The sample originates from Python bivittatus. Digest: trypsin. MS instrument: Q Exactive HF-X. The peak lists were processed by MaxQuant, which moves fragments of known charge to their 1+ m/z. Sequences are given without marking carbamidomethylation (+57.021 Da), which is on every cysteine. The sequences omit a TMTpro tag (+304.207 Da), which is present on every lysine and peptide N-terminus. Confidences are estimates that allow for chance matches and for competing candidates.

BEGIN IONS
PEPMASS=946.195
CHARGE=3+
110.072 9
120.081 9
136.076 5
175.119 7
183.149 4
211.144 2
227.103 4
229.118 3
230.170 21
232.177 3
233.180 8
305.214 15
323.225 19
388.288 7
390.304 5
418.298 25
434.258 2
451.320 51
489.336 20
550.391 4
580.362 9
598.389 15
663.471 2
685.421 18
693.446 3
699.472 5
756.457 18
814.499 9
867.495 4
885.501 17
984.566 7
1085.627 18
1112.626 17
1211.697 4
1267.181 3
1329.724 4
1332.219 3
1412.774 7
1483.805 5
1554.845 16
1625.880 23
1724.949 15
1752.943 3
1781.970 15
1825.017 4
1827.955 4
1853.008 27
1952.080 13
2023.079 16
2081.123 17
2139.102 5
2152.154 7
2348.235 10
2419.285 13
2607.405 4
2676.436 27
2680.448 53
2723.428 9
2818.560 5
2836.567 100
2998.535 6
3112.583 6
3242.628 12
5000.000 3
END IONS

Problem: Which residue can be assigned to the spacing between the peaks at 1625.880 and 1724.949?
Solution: Observed 99.069, residue mass 99.068, matched to valine (V).

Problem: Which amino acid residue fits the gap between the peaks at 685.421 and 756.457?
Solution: Here the gap is 71.036, a match for alanine (A) with its residue mass of 71.037.

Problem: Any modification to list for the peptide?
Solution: Yes, record deamidation on N5.

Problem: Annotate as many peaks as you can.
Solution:
y1 +K: 451.320
y2 +F: 598.389
y3 +S: 685.421
y4 +A: 756.457
y5 +E: 885.501
y6 +V: 984.566
y8 +GA: 1112.626
y9 +V: 1211.697
y17: 2023.079
y20 +PLN[Deamidated]: 2348.235
y21 +A: 2419.285
b1 +L: 418.298
b2 +A: 489.336
b4 +PL: 699.472
b5 +N[Deamidated]: 814.499
b7 +RD: 1085.627
b10 +PTE: 1412.774
b11 +A: 1483.805
b12 +A: 1554.845
b13 +A: 1625.880
b14 +V: 1724.949
b15 +G: 1781.970
b16 +A: 1853.008
b17 +V: 1952.080
b18 +E: 2081.123
b19 +A: 2152.154
y5-H2O: 867.495
a1: 390.304
a16: 1825.017
prec: 2836.567
int PL-CO: 183.149
int PL: 211.144
int LN[Deamidated]: 229.118
F immonium: 120.081
whole tag: 305.214

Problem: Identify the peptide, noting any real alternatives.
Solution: {"LAPLN[Deamidated]RDPTEAAAVGAVEASFK": "99%"}

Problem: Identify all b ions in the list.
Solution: b1, b2, b4, b5, b7, b10, b11, b12, b13, b14, b15, b16, b17, b18 and b19.

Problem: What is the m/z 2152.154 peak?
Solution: The peak at m/z 2152.154 belongs to b19, i.e. the first 19 residues (LAPLNRDPTEAAAVGAVEA), charge 1+.

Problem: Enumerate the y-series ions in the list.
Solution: y1, y2, y3, y4, y5, y6, y8, y9, y17, y20 and y21.